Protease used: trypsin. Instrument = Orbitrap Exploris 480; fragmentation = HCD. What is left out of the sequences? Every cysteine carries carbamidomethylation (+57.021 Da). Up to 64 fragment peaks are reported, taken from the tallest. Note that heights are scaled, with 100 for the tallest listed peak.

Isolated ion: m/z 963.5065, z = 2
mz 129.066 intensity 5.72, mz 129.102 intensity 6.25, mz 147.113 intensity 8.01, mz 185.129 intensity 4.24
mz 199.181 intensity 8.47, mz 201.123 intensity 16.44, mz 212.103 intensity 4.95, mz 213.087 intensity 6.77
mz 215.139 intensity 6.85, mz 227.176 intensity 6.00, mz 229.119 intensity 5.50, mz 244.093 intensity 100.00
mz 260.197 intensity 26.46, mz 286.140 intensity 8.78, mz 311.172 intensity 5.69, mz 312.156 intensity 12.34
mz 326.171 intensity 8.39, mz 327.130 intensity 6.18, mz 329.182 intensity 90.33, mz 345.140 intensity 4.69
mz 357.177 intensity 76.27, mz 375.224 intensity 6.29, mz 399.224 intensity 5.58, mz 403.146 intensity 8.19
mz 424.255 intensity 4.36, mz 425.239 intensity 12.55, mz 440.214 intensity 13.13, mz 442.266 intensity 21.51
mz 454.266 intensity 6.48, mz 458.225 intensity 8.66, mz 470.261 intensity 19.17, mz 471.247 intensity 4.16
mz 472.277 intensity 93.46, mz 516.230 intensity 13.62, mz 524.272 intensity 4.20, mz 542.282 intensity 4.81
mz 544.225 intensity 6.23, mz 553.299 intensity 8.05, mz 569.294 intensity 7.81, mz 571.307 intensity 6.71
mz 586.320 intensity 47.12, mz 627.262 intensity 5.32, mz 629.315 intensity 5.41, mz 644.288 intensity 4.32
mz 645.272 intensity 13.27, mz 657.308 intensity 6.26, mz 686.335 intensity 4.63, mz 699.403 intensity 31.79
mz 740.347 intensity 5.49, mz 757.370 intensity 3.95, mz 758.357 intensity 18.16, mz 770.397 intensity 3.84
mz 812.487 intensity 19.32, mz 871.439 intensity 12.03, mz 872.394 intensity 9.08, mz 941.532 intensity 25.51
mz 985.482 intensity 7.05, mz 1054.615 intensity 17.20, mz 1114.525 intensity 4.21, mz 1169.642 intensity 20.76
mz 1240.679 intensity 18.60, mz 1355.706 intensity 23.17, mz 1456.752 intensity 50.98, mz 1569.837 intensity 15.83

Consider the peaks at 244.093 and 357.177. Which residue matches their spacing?
Peak-to-peak difference 113.084; matches leucine or isoleucine (L/I), residue mass 113.084.

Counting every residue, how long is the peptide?
The peptide has 18 residues.

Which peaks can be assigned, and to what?
129.066 b2+ | 129.102 y1-H2O+ | 147.113 y1+ | 199.181 int. II-CO | 201.123 int. DI-CO | 212.103 int. NP | 213.087 int. PD | 215.139 int. IT | 227.176 int. II | 229.119 int. DI | 244.093 b3+ | 260.197 y2+ | 286.140 int. GDI | 326.171 int. PDL | 327.130 int. NPD | 329.182 a4+ | 357.177 b4+ | 375.224 y3+ | 399.224 int. GDII | 403.146 int. TDAD | 440.214 int. LNPD | 442.266 a5+ | 454.266 y4-H2O+ | 470.261 b5+ | 471.247 int. DIEI | 472.277 y4+ | 553.299 b6-H2O+ | 569.294 y5-NH3+ | 571.307 b6+ | 586.320 y5+ | 686.335 b7+ | 699.403 y6+ | 757.370 b8+ | 812.487 y7+ | 872.394 b9+ | 941.532 y8+ | 985.482 b10+ | 1054.615 y9+ | 1114.525 b11+ | 1169.642 y10+ | 1240.679 y11+ | 1355.706 y12+ | 1456.752 y13+ | 1569.837 y14+

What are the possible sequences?
1. AGDIITDADIEILNPDLK (prob. 99%)

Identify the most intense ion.
Peak m/z 244.093 -> b3+: the first 3 residues (AGD), charge 1+.

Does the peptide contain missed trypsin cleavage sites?
No missed sites.